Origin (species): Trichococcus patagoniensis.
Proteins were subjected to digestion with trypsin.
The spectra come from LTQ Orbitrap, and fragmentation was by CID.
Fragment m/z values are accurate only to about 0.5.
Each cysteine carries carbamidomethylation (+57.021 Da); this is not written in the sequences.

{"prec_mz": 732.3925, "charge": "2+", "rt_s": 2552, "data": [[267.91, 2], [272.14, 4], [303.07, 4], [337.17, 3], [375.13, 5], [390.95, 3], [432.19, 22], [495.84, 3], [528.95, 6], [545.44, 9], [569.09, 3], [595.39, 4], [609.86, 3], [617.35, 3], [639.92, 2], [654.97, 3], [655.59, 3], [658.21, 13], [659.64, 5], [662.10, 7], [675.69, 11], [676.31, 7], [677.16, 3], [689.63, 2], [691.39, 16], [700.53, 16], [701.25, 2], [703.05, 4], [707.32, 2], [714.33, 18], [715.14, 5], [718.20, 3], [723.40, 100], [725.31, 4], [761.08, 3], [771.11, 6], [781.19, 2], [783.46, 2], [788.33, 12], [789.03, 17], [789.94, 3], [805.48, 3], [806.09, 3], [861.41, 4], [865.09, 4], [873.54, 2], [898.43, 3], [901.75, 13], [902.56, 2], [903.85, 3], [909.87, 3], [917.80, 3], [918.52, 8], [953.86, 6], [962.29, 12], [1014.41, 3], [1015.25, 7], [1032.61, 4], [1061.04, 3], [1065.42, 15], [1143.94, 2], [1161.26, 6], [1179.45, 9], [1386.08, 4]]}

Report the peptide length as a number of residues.
12 residues.

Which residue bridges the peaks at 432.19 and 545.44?
The spacing of 113.25 matches leucine or isoleucine (L/I), whose residue mass is 113.08.

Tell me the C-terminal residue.
The residue is arginine (R).

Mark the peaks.
y2 +QR (303.07) | y3 +E (432.19) | y4 +L (545.44) | y5 +L (658.21) | y8 +FM(+15.99)I (1065.42) | y9 +N (1179.45) | b7 (806.09) | b3-17 (267.91) | b5-17 (528.95) | b7-18 (788.33) | b7-17 (789.03) | b9-18 (1014.41) | b9-17 (1015.25) | prec-18^2 (723.40) | b7-17 M+1 (789.94)

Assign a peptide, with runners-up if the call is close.
QGVNFM(+15.99)ILLEQR 0.99

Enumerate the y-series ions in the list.
y2, y3, y4, y5, y8 and y9.